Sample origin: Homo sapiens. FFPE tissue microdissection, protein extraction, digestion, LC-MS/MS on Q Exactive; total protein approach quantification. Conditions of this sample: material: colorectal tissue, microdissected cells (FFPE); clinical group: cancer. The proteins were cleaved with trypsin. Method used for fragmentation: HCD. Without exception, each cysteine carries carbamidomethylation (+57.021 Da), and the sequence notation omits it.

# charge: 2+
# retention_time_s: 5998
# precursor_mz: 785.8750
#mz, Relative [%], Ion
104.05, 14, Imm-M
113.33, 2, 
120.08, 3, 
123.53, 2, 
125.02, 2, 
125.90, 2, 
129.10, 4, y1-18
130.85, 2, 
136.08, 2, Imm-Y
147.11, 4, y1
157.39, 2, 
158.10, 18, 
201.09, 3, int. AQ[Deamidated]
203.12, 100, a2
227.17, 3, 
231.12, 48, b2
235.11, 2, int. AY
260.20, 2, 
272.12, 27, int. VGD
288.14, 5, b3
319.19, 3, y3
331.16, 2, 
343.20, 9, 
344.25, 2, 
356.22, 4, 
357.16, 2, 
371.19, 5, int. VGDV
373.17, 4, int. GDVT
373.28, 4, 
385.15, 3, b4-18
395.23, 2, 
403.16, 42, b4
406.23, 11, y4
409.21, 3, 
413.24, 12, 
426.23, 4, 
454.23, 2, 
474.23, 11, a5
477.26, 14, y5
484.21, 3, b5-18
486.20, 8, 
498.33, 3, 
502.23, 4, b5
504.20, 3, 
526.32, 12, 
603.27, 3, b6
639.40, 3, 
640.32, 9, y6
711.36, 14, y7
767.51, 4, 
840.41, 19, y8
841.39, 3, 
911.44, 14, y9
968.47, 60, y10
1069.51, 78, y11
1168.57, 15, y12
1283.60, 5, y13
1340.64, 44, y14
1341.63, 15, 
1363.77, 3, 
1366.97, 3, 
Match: MVGDVTGAQ[Deamidated]AYASTAK
Certainty: 0.99
Mods: deamidation on Q9 | Chemical formula: C66H107N17O25S | Precursor error: +0.6 ppm | Neutral mass: 1569.735 Da